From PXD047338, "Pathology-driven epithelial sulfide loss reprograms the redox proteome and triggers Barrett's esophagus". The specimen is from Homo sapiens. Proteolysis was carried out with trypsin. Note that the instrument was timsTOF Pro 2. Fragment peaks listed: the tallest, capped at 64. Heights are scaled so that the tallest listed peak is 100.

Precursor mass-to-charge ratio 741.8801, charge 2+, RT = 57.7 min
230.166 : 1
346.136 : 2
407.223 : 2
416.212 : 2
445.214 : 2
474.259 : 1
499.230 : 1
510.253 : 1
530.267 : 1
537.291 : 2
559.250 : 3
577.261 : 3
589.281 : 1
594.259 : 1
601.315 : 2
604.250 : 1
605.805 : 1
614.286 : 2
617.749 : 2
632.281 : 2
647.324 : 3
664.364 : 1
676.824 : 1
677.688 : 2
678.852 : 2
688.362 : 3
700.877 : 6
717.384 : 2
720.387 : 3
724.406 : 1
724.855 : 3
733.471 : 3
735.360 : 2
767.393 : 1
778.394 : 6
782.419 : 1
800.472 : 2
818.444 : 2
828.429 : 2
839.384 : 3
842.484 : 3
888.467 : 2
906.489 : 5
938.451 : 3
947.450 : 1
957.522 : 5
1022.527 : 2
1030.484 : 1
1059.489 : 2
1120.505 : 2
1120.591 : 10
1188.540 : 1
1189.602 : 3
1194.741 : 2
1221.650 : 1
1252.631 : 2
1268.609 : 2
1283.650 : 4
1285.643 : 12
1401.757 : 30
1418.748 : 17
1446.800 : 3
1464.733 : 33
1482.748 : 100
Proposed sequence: QAYVDKLEELM(ox)K
Posterior probability: 90%
Elemental formula: C65H107N15O22S
Calculated monoisotopic mass: 1481.7436 Da
Error: +1.4 ppm
Share of listed intensity explained: 45%
Cleavages seen: 6 of 11
Organism: Homo sapiens
Fragment annotation: y6+ (778.394), y7+ (906.489), y9+ (1120.591), y10+ (1283.650), b5+ (577.261), b7+ (818.444), b10+ (1189.602), y5-CH4SO+ (601.315), y8-CH4SO+ (957.522), b3-NH3+ (346.136), b4-NH3+ (445.214), b5-H2O+ (559.250), b9-NH3+ (1059.489), precursor+ (1482.748)